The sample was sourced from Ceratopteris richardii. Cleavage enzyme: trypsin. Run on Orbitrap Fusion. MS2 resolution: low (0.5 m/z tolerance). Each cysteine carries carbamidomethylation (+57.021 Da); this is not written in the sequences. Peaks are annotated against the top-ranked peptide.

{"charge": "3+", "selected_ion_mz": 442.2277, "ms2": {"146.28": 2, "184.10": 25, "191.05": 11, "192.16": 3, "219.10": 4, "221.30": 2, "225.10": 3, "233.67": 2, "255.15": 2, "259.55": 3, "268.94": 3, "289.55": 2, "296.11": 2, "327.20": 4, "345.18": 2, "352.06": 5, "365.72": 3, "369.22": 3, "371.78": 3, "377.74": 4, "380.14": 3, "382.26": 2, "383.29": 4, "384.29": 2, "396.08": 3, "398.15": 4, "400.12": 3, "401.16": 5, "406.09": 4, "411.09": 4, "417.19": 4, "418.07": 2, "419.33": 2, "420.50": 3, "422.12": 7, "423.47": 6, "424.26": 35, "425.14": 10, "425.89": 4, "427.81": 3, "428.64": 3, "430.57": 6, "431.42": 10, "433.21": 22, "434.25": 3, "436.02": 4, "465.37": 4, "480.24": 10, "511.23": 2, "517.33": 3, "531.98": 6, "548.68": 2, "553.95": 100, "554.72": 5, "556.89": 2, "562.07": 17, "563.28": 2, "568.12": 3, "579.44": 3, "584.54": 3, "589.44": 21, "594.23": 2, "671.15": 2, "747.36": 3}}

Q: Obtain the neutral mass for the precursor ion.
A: 1323.661 Da, the result of (m/z minus 1.00728) times 3.

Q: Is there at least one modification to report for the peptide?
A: Modifications to report: none.

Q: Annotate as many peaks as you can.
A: 747.36 = y6 | 480.24 = y8++ | 553.95 = y9++ | 589.44 = y10++ | 219.10 = b2 | 465.37 = b4 | 191.05 = a2

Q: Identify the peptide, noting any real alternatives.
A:
- FAFVLFDNHSK (prob. 0.98)

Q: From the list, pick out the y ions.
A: y6, y8, y9 and y10.

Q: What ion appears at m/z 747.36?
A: The annotation at m/z 747.36 is y6, which stands for the last 6 residues (FDNHSK), charge 1+.

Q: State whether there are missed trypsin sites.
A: Count: 0.

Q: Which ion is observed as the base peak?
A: The identity of the m/z 553.95 peak is y9++: the last 9 residues (FVLFDNHSK), charge 2+.